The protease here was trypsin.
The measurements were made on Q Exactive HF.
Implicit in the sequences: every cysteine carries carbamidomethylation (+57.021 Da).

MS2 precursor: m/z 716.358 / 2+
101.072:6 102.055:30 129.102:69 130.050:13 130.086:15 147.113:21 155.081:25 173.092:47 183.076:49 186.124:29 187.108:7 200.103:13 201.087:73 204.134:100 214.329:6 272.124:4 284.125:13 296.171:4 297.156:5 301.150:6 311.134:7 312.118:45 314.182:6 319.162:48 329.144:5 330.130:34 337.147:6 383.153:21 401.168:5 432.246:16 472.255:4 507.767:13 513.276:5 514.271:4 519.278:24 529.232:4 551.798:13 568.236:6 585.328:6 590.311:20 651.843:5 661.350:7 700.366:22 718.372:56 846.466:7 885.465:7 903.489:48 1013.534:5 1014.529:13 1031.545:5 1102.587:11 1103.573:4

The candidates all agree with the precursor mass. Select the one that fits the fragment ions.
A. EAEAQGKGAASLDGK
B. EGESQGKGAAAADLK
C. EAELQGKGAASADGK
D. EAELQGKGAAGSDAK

EAEAQGKGAASLDGK, option A. b and y ion matches: 18 for A, 2 for B, 8 for C and 6 for D.

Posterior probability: 99%
Ion assignments:
| m/z | ion |
|---|---|
| 101.072 | Q immonium |
| 102.055 | a1+ |
| 129.102 | y1-H2O+ |
| 130.086 | y1-NH3+ |
| 147.113 | y1+ |
| 173.092 | a2+ |
| 183.076 | b2-H2O+ |
| 186.124 | y2-H2O+ |
| 187.108 | y2-NH3+ |
| 200.103 | internal AQ |
| 201.087 | b2+ |
| 204.134 | y2+ |
| 272.124 | internal AEA |
| 301.150 | y3-H2O+ |
| 311.134 | internal EAQ-H2O |
| 312.118 | b3-H2O+ |
| 314.182 | internal QGK |
| 319.162 | y3+ |
| 329.144 | internal EAQ |
| 330.130 | b3+ |
| 383.153 | b4-H2O+ |
| 401.168 | b4+ |
| 432.246 | y4+ |
| 507.767 | y11-NH3++ |
| 519.278 | y5+ |
| 529.232 | b5+ |
| 551.798 | y12++ |
| 568.236 | b6-H2O+ |
| 590.311 | y6+ |
| 651.843 | y14++ |
| 661.350 | y7+ |
| 700.366 | y8-H2O+ |
| 718.372 | y8+ |
| 846.466 | y9+ |
| 903.489 | y10+ |
| 1013.534 | y11-H2O+ |
| 1014.529 | y11-NH3+ |
| 1031.545 | y11+ |
| 1102.587 | y12+ |